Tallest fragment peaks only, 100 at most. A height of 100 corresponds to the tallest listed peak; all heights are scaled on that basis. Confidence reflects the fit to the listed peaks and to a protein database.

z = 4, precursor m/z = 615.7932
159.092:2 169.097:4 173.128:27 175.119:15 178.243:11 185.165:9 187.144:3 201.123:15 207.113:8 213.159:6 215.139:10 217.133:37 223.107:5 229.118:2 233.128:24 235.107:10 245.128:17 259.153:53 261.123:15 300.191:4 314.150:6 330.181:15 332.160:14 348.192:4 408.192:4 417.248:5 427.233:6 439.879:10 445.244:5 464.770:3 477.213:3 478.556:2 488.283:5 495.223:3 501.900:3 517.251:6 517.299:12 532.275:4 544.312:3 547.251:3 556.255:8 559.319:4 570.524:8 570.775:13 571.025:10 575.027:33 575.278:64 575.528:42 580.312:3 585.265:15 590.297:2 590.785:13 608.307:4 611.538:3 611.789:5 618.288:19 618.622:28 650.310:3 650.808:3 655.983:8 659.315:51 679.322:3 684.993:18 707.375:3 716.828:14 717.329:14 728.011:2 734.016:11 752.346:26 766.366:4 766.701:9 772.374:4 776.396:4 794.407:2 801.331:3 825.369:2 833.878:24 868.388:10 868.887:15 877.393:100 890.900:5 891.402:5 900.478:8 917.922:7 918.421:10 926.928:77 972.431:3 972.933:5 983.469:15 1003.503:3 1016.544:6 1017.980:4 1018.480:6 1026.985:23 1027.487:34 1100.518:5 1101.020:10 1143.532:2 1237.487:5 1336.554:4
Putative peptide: YPFSIVSYADHFYHTDWRR (99%)
PTMs: none
Chemical formula: C117H154N30O30
Monoisotopic mass: 2459.1447 Da
Matched intensity: 85%
Species: Homo sapiens
Marked peaks:
- y13++, 877.393
- y14++, 926.928
- y18++++ isotope, 575.278
- y3++, 259.153
- y9++, 659.315
- y18++++ 2nd isotope, 575.528
- y16++ isotope, 1027.487
- y18++++, 575.027
- y14+++ isotope, 618.622
- internal SI-CO, 173.128
- y11++, 752.346
- y12++, 833.878
- a2, 233.128
- y16++, 1026.985
- y14+++, 618.288
- y16+++, 684.993
- y5+++, 245.128
- b2, 261.123
- internal SI, 201.123
- y15++, 983.469
- y13+++, 585.265
- y1, 175.119
- y13-NH3++, 868.887
- internal FSI-H2O, 330.181
- internal PFS, 332.160
- y10++ isotope, 717.329
- y10++, 716.828
- y8++, 590.785
- y3, 517.299
- y17+++, 734.016
- internal FS, 235.107
- y14-NH3++, 918.421
- y9+++, 439.879
- y13-H2O++, 868.388
- y17++ isotope, 1101.020
- internal IV-CO, 185.165
- y18+++ isotope, 766.701
- y12+++, 556.255
- internal FS-CO, 207.113
- y15+++, 655.983
- y14-H2O++, 917.922
- y7++, 517.251
- y16-NH3++, 1018.480
- internal PFS-H2O, 314.150
- internal IV, 213.159
- y17++, 1100.518
- internal PFSI, 445.244
- b16++ isotope, 972.933
- precursor-NH3++++ isotope, 611.789
- internal FSI, 348.192
- y18+++, 766.366
- internal SIV, 300.191
- b5, 608.307
- b3, 408.192
- b7-H2O, 776.396
- y16-H2O++, 1017.980
- b16++, 972.431
- internal PFSIV, 544.312
- b4, 495.223
- y11+++, 501.900
- a5, 580.312
- precursor-NH3++++, 611.538
- b6, 707.375
- y9-H2O++ isotope, 650.808
- y9-H2O++, 650.310
- b4-H2O, 477.213
- b7, 794.407
- immonium W, 159.092
- b5-H2O, 590.297
- b10, 1143.532
- y12-NH3++, 825.369

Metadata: organism=Homo sapiens. Experimental condition: material: post mortem brain cortex. Digestion protease: trypsin. Spectra were recorded on Orbitrap Fusion Lumos using HCD fragmentation.